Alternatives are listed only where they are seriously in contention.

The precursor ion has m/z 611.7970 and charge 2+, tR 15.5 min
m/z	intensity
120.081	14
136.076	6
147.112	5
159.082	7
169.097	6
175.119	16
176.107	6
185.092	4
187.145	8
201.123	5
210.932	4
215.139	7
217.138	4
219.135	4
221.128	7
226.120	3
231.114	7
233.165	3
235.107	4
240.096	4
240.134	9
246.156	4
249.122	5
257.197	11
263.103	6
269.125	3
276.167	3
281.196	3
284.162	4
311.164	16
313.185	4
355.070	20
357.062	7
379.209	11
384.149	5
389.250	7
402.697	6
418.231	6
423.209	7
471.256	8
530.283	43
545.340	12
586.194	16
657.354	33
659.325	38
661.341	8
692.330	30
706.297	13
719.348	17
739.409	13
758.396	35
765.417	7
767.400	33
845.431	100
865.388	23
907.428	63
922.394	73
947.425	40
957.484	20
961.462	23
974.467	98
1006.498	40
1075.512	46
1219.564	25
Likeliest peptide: FTESVEFHAR (0.99)
Modifications: none; Theoretical neutral mass: 1221.5778 Da; Precursor error: +1.3 ppm; Explained intensity: 37%; Backbone bonds with an ion: 8 of 9; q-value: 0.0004; Species: Chlamydomonas reinhardtii; Observed mass: 1221.579 Da; Order not shown by the fragments: F7-H8
Explained peaks:
120.081	14	immonium F
136.076	6	n/a
147.112	5	n/a
159.082	7	n/a
169.097	6	n/a
175.119	16	y1
176.107	6	n/a
185.092	4	n/a
187.145	8	n/a
201.123	5	n/a
210.932	4	n/a
215.139	7	n/a
217.138	4	n/a
219.135	4	n/a
221.128	7	a2
226.120	3	n/a
231.114	7	b2-H2O
233.165	3	n/a
235.107	4	n/a
240.096	4	n/a
240.134	9	n/a
246.156	4	y2
249.122	5	b2
257.197	11	n/a
263.103	6	n/a
269.125	3	n/a
276.167	3	n/a
281.196	3	n/a
284.162	4	n/a
311.164	16	n/a
313.185	4	n/a
355.070	20	n/a
357.062	7	n/a
379.209	11	n/a
384.149	5	n/a
389.250	7	n/a
402.697	6	n/a
418.231	6	n/a
423.209	7	n/a
471.256	8	n/a
530.283	43	y4
545.340	12	n/a
586.194	16	n/a
657.354	33	n/a
659.325	38	y5
661.341	8	n/a
692.330	30	n/a
706.297	13	n/a
719.348	17	n/a
739.409	13	n/a
758.396	35	y6
765.417	7	n/a
767.400	33	n/a
845.431	100	y7
865.388	23	n/a
907.428	63	n/a
922.394	73	n/a
947.425	40	n/a
957.484	20	n/a
961.462	23	n/a
974.467	98	y8
1006.498	40	n/a
1075.512	46	y9
1219.564	25	n/a

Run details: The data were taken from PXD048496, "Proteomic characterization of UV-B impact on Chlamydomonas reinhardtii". The origin of the sample is Chlamydomonas reinhardtii. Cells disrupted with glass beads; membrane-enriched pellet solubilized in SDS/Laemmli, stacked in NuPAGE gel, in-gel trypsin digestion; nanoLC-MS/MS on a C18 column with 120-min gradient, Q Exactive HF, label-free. Recorded for this sample: material: cells, membrane-enriched pellet; treatment: control (UV-B blocked); time: 16 h; medium: High Salt Medium. Protease used: trypsin. These spectra were measured on Q Exactive HF.